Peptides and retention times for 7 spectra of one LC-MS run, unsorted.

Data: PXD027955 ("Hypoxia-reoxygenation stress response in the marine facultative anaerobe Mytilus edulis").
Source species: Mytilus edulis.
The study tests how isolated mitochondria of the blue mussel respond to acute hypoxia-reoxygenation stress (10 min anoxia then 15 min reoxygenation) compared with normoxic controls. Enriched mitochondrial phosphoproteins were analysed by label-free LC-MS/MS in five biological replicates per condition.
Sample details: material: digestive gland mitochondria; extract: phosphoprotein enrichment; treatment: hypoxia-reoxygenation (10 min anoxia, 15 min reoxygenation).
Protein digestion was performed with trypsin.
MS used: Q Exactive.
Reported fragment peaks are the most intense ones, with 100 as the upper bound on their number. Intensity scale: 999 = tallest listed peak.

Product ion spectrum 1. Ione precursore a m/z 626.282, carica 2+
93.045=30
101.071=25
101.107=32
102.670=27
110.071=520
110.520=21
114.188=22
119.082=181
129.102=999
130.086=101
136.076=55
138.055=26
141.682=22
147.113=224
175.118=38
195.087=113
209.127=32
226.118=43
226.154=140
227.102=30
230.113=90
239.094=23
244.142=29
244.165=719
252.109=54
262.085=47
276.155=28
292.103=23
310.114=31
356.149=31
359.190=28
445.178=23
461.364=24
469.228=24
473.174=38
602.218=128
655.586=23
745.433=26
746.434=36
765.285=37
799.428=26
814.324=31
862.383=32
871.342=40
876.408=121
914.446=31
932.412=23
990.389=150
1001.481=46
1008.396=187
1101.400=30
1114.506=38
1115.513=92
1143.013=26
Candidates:
* HGDYEYKDPK	90%
Matched peaks:
mz,ion
147.113,y1
244.165,y2
359.190,y3
1114.506,y9
195.087,b2
310.114,b3
473.174,b4
602.218,b5
765.285,b6
1008.396,b8
129.102,y1-H2O
130.086,y1-NH3
226.154,y2-H2O
292.103,b3-H2O
990.389,b8-H2O
445.178,a4
101.107,K immonium
110.071,H immonium
136.076,Y immonium
Recorded at 15.7 min

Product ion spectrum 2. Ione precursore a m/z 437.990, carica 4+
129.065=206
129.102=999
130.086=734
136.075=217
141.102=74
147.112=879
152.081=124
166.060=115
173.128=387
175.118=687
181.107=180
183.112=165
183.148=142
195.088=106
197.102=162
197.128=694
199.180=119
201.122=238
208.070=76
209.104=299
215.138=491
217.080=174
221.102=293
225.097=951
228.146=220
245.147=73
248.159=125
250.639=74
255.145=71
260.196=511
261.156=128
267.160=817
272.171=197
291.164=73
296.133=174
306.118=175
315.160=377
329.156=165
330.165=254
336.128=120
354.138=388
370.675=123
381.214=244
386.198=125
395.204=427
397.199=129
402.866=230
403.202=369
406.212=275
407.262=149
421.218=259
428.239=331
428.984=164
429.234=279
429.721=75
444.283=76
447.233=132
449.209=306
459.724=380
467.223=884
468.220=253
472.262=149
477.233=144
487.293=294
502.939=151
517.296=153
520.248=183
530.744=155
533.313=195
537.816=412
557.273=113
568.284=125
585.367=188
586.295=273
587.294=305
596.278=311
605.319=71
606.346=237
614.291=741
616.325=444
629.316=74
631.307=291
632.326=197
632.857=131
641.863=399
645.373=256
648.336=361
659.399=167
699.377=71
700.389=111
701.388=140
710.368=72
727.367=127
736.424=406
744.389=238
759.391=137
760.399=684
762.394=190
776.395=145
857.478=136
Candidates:
* EISHAHTVLIDTTRR	99%
Matched peaks:
mz,ion
175.118,y1
533.313,y4
267.160,y4(2+)
648.336,y5
381.214,y6(2+)
487.293,y8(2+)
537.816,y9(2+)
606.346,y10(2+)
641.863,y11(2+)
428.239,y11(3+)
502.939,y13(3+)
330.165,b3
467.223,b4
406.212,b11(3+)
631.307,y5-NH3
744.389,y6-NH3
857.478,y7-NH3
632.857,y11-H2O(2+)
701.388,y12-H2O(2+)
449.209,b4-H2O
520.248,b5-H2O
329.156,b6-H2O(2+)
215.138,a2
296.133,internal SHA
Recorded at 36.8 min

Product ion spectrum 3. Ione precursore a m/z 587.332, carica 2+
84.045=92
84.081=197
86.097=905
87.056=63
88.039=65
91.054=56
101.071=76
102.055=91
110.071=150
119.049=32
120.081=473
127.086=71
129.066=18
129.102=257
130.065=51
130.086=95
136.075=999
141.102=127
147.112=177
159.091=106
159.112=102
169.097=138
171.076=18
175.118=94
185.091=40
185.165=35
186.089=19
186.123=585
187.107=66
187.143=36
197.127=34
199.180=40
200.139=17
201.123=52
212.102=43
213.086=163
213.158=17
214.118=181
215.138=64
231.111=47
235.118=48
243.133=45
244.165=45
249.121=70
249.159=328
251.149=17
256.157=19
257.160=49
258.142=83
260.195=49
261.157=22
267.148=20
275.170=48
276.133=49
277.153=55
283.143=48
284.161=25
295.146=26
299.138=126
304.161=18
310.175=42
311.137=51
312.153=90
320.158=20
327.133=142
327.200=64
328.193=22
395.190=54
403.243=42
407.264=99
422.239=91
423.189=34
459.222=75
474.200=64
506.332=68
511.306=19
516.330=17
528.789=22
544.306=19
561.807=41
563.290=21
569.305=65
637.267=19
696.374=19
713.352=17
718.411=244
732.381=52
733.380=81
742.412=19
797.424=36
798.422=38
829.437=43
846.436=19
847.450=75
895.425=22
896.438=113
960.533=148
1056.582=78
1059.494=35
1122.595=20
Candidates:
* NVLEPDVFLK	99%
Matched peaks:
mz,ion
147.112,y1
260.195,y2
407.264,y3
506.332,y4
718.411,y6
847.450,y7
960.533,y8
214.118,b2
327.200,b3
129.102,y1-H2O
130.086,y1-NH3
829.437,y7-H2O
310.175,b3-NH3
87.056,a1
186.123,a2
312.153,internal PDV
459.222,internal PDVF
84.045,E-H2O immonium
84.081,K-NH3 immonium
86.097,L/I immonium
88.039,D immonium
102.055,E immonium
120.081,F immonium
Recorded at 101.4 min

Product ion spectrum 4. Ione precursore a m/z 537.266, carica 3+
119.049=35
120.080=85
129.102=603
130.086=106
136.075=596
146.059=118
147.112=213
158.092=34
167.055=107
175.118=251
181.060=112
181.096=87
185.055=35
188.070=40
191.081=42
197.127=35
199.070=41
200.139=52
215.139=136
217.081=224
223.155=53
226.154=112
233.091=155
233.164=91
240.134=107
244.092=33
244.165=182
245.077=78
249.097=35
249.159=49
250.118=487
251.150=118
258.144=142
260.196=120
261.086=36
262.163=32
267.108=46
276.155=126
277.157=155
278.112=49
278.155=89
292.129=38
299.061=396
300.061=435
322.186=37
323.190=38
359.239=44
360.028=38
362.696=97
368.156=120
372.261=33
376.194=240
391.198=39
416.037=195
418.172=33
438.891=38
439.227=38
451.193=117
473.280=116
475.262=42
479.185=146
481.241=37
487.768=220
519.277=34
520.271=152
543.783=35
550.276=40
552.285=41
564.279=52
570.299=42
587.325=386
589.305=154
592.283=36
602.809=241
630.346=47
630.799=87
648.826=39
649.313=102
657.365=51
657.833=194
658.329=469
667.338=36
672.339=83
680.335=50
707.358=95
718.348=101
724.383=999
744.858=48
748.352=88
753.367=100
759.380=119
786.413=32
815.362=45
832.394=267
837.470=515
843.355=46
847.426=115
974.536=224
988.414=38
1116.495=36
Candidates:
* NYQTEHLHNNALR	99%
Matched peaks:
mz,ion
175.118,y1
359.239,y3
473.280,y4
587.325,y5
724.383,y6
362.696,y6(2+)
837.470,y7
974.536,y8
487.768,y8(2+)
552.285,y9(2+)
602.809,y10(2+)
278.112,b2
718.348,b12(2+)
158.092,y1-NH3
570.299,y5-NH3
707.358,y6-NH3
543.783,y9-NH3(2+)
657.833,y11-H2O(2+)
658.329,y11-NH3(2+)
261.086,b2-NH3
250.118,a2
223.155,internal HL-CO
249.097,internal EH-H2O
251.150,internal HL
267.108,internal EH
292.129,internal YQ
368.156,internal TEH
481.241,internal TEHL
136.075,Y immonium
Recorded at 26.0 min

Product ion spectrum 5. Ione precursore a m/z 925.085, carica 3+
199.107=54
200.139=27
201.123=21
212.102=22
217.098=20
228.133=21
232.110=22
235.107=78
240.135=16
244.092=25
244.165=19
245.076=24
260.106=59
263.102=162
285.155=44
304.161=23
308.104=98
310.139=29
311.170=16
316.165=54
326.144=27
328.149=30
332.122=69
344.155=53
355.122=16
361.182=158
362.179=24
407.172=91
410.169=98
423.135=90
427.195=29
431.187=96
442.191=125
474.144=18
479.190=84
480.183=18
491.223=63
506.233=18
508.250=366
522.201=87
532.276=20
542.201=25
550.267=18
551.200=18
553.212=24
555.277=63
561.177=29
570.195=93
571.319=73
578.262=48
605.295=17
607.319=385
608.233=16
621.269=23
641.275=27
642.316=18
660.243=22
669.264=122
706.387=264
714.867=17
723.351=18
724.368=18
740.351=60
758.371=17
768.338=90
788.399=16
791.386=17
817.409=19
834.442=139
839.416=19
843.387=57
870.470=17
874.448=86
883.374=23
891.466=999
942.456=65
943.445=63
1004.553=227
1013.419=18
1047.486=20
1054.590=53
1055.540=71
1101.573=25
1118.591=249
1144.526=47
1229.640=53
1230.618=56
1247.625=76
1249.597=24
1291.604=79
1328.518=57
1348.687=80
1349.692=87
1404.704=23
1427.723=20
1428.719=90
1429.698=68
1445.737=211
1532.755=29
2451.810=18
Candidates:
* FDFC[+57.0215]VVDEDNSPTENLGQVVFGER	99%
Matched peaks:
mz,ion
304.161,y2
361.182,y3
508.250,y4
607.319,y5
706.387,y6
834.442,y7
891.466,y8
1004.553,y9
1118.591,y10
1247.625,y11
1348.687,y12
1445.737,y13
1532.755,y14
263.102,b2
410.169,b3
570.195,b4
669.264,b5
768.338,b6
883.374,b7
1328.518,b11
344.155,y3-NH3
491.223,y4-NH3
817.409,y7-NH3
874.448,y8-NH3
1101.573,y10-NH3
1229.640,y11-H2O
1230.618,y11-NH3
1427.723,y13-H2O
1428.719,y13-NH3
714.867,y13-NH3(2+)
758.371,y14-NH3(2+)
235.107,a2
542.201,a4
641.275,a5
199.107,internal PT
200.139,internal NL-CO
228.133,internal NL
232.110,internal C[+57.0215]V-CO
244.092,internal EN
245.076,internal DE
260.106,internal C[+57.0215]V
285.155,internal NLG
308.104,internal FC[+57.0215]
310.139,internal PTE-H2O
328.149,internal PTE
407.172,internal FC[+57.0215]V
423.135,internal DFC[+57.0215]
442.191,internal PTEN
474.144,internal DEDN
522.201,internal DFC[+57.0215]V
555.277,internal PTENL
1349.692,y12 M+1
Recorded at 145.9 min

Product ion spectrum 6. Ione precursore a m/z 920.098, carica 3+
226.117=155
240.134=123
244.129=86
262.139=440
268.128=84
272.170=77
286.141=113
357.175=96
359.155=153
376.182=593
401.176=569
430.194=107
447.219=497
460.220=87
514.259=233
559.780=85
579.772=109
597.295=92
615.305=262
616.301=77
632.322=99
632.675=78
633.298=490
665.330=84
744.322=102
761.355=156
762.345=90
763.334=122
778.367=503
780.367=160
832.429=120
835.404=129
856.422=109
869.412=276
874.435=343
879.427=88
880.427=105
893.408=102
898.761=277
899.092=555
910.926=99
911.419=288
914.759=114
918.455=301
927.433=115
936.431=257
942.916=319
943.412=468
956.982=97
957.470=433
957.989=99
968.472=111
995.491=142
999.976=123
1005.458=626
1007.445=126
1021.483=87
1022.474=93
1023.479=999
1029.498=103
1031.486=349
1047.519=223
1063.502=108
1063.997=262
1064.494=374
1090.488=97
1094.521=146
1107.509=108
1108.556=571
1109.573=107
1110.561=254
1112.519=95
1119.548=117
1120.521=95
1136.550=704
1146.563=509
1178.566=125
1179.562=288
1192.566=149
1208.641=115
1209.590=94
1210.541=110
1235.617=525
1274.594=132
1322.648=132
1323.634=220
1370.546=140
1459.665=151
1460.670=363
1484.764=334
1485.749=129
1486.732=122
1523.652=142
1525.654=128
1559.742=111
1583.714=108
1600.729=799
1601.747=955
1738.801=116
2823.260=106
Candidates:
* REDLTYTGSLVSYDHM[+15.9949]IQWANDK	99%
Matched peaks:
mz,ion
262.139,y2
376.182,y3
447.219,y4
633.298,y5
761.355,y6
874.435,y7
1021.483,y8
579.772,y9(2+)
1523.652,y12
762.345,y12(2+)
1179.562,y20(2+)
401.176,b3
514.259,b4
615.305,b5
778.367,b6
879.427,b7
936.431,b8
1023.479,b9
1136.550,b10
1235.617,b11
1322.648,b12
1485.749,b13
1600.729,b14
869.412,b15(2+)
942.916,b16(2+)
1063.502,b18(2+)
244.129,y2-H2O
359.155,y3-NH3
430.194,y4-NH3
744.322,y6-NH3
856.422,y7-H2O
957.470,y8-CH4SO
1459.665,y12-CH4SO
1063.997,y18-NH3(2+)
597.295,b5-H2O
460.220,b8-NH3(2+)
1005.458,b9-H2O
1119.548,b10-NH3
559.780,b10-H2O(2+)
1583.714,b14-NH3
1108.556,a10
898.761,parent-CH4SO(3+)
899.092,parent-CH4SO(3+) M+1
943.412,b16(2+) M+1
1064.494,y18-NH3(2+) M+1
Recorded at 94.4 min

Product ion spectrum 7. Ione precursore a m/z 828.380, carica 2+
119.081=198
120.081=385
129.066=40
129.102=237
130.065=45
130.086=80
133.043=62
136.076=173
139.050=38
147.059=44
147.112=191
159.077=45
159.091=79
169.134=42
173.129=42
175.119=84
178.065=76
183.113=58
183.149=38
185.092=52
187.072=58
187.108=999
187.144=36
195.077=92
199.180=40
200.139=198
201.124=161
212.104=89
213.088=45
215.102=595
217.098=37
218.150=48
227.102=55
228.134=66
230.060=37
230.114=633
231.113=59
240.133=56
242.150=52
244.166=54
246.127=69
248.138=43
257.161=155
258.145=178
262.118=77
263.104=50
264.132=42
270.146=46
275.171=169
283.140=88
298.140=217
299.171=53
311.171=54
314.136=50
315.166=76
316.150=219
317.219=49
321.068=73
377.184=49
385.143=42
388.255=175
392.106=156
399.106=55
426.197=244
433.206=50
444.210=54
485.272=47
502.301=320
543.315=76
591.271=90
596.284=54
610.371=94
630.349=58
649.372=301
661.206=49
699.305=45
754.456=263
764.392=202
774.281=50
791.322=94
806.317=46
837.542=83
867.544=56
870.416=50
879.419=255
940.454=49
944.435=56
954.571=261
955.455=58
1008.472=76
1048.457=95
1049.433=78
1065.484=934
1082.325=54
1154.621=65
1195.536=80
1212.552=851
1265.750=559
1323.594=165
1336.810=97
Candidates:
* DVTQFGEDDFNLQK	99%
Matched peaks:
mz,ion
147.112,y1
275.171,y2
388.255,y3
502.301,y4
649.372,y5
764.392,y6
879.419,y7
1008.472,y8
1065.484,y9
1212.552,y10
215.102,b2
316.150,b3
444.210,b4
591.271,b5
129.102,y1-H2O
130.086,y1-NH3
257.161,y2-H2O
258.145,y2-NH3
485.272,y4-NH3
1048.457,y9-NH3
1195.536,y10-NH3
1323.594,y11-NH3
298.140,b3-H2O
426.197,b4-H2O
187.108,a2
159.077,internal GE-CO
173.129,internal VT-CO
183.113,internal VT-H2O
187.072,internal GE
200.139,internal NL-CO
201.124,internal VT
212.104,internal TQ-H2O
228.134,internal NL
230.114,internal TQ
242.150,internal LQ
262.118,internal FN
263.104,internal DF
377.184,internal TQF
120.081,F immonium
Recorded at 103.0 min